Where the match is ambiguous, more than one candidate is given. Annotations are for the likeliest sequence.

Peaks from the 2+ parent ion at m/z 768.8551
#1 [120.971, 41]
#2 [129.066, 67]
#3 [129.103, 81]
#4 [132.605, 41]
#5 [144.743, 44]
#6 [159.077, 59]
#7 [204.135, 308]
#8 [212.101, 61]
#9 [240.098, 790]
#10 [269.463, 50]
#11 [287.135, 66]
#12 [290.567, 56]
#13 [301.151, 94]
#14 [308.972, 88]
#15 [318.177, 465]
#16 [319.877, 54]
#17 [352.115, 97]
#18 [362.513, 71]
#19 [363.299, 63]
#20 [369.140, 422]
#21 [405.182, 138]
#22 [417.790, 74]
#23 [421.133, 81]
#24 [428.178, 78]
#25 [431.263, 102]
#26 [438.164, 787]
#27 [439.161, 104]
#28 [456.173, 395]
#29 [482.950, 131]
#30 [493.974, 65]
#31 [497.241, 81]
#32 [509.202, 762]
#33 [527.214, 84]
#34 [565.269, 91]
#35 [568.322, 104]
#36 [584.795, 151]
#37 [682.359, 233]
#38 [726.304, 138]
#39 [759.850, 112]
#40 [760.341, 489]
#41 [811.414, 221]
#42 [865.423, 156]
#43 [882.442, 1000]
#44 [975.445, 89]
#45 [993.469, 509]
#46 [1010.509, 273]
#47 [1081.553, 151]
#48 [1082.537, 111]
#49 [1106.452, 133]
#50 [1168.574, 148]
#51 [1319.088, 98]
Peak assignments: y1-H2O 129.103; internal SA 159.077; y2 204.135; a2 212.101; b2 240.098; internal SAQ 287.135; y3-NH3 301.151; y3 318.177; b3-NH3 352.115; b3 369.140; a4 428.178; y4 431.263; b4-H2O 438.164; b4 456.173; y9-NH3^2 497.241; b5-H2O 509.202; b5 527.214; y5 568.322; y11^2 584.795; y6 682.359; b7 726.304; precursor-H2O^2 759.850; precursor-NH3^2 760.341; y7 811.414; y8-NH3 865.423; y8 882.442; y9-NH3 993.469; y9 1010.509; y10 1081.553; b10 1106.452; y11 1168.574
First choice: (pyro)-QQESAQAENHLNGK
Assignment confidence: high
Not ruled out: -
Precursor error: -0.5 ppm | From protein: Intraflagellar transport protein 43 homolog (IFT43, Q96FT9) | Residues: 27-40 | Species: Homo sapiens

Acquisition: The sample analysed here came from Homo sapiens. Frag. method: HCD.